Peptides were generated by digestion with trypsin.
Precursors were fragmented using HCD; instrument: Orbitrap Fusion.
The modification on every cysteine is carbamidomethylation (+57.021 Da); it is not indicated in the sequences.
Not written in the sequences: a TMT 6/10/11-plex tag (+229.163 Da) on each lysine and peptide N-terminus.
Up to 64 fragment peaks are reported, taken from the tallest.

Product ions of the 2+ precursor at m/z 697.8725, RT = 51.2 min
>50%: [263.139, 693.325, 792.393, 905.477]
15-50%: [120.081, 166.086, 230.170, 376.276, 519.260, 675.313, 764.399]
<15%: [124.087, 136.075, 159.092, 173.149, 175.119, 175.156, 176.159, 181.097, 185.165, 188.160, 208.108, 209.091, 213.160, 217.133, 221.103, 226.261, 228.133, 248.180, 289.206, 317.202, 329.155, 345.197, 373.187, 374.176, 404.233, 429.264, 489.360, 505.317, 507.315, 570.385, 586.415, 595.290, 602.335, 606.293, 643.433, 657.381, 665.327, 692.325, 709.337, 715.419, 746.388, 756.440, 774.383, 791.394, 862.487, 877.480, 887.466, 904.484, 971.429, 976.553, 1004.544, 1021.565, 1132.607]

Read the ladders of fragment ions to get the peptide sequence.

The neutral mass is 1393.730 Da for the 2+ precursor at m/z 697.8725.

We read the b series from the N-terminus, starting from a proton (1.007):
b1 317.202: +316.195 = S with the terminal +229.16
b2 404.233: +87.031 = S
b3 519.260: +115.027 = D
b4 606.293: +87.033 = S
b5 693.325: +87.032 = S
b6 792.393: +99.068 = V
b7 905.477: +113.084 = L/I
b8 1004.544: +99.067 = V
b9 1132.607: +128.063 = Q
From the final b ion to the full peptide (MH+, water subtracted): 244.12 = perhaps F + P, or L/I + M (order unknown)

Combined: SSDSSVLVQ<244.12>. These steps give only the mass of each gap. L is written for L/I.

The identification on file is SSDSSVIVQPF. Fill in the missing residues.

Gap 244.12 -> PF (244.121)
Whole peptide: calculated 1393.729 Da, measured 1393.730.

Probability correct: 99%
Marked peaks:
166.086  y1 +F
263.139  y2 +P
317.202  b1 +S
404.233  b2 +S
519.260  b3 +D
606.293  b4 +S
693.325  b5 +S
792.393  b6 +V
905.477  b7 +I
1004.544  b8 +V
1132.607  b9 +Q
373.187  y3-H2O
675.313  b5-H2O
774.383  b6-H2O
887.466  b7-H2O
289.206  a1
665.327  a5
764.399  a6
877.480  a7
976.553  a8
185.165  int(VI-CO)
213.160  int(VI)
228.133  int(VQ)
120.081  F immonium
230.170  intact tag